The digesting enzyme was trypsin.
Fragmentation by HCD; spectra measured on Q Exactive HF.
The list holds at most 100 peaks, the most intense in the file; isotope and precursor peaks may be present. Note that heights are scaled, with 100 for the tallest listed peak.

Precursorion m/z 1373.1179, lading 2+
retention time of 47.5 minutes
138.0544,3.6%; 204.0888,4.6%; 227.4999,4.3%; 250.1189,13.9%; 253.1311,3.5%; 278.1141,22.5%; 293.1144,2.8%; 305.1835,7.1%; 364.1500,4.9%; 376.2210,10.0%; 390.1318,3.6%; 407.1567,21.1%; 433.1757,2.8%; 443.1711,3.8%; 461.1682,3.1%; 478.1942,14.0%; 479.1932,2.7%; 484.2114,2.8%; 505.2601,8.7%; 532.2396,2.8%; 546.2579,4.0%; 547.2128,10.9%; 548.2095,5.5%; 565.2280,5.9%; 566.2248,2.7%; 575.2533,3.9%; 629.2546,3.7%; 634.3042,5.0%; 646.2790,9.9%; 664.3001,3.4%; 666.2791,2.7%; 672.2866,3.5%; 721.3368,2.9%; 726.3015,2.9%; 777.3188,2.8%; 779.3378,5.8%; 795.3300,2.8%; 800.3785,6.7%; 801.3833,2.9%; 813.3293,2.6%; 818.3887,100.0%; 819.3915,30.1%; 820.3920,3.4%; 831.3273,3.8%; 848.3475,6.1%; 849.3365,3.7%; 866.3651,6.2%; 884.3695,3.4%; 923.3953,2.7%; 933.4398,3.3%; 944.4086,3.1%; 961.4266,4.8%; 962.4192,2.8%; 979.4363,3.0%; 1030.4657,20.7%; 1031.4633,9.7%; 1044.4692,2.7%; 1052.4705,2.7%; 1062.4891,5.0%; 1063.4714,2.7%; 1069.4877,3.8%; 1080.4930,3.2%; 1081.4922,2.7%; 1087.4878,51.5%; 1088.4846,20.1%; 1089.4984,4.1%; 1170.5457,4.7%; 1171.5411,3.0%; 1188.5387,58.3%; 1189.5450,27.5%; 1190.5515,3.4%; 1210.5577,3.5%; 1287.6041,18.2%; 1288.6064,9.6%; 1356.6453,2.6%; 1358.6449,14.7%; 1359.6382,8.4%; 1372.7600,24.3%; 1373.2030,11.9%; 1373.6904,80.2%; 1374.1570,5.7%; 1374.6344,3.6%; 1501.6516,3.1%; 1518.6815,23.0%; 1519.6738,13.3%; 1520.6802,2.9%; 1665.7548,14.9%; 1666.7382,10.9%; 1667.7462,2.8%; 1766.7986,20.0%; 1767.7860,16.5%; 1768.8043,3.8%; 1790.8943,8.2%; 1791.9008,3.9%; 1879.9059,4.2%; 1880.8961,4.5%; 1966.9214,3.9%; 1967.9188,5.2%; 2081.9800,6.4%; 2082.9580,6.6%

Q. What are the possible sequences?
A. NYEASVDSLTFC(+57.02)AVTGPDPSEEAGTK, probability 99%

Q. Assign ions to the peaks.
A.
ion	m/z
y8	818.3887
y12	1188.5387
y11	1087.4878
y8 isotope	819.3915
y12 isotope	1189.5450
y15	1518.6815
b2	278.1141
b3	407.1567
y10	1030.4657
y11 isotope	1088.4846
y17	1766.7986
y13	1287.6041
y16	1665.7548
y14	1358.6449
b4	478.1942
a2	250.1189
y15 isotope	1519.6738
b5-H2O	547.2128
y4	376.2210
b6-H2O	646.2790
y10 isotope	1031.4633
y13 isotope	1288.6064
y5	505.2601
y14 isotope	1359.6382
y3	305.1835
y8-H2O	800.3785
b8	866.3651
b8-H2O	848.3475
b5	565.2280
b5-NH3	548.2095
y19 isotope	1967.9188
b10-H2O	1062.4891
y6	634.3042
int. YEA	364.1500
b9-H2O	961.4266
y12-H2O	1170.5457
y18 isotope	1880.8961
y18	1879.9059
y19	1966.9214
y11-H2O	1069.4877
b8-NH3	849.3365
b3-NH3	390.1318
b6	664.3001
y8 2nd isotope	820.3920
y12 2nd isotope	1190.5515
b10	1080.4930
b4-NH3	461.1682
y15-NH3	1501.6516
y12-H2O isotope	1171.5411
b9	979.4363
y7	721.3368
y15 2nd isotope	1520.6802
y8-H2O isotope	801.3833
int. YE	293.1144
b10 isotope	1081.4922
b4 isotope	479.1932
b10-NH3	1063.4714

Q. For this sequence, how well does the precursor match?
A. Theoretical m/z 1373.1134; mass error +3.3 ppm.

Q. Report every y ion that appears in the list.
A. y3, y4, y5, y6, y7, y8, y10, y11, y12, y13, y14, y15, y16, y17, y18 and y19.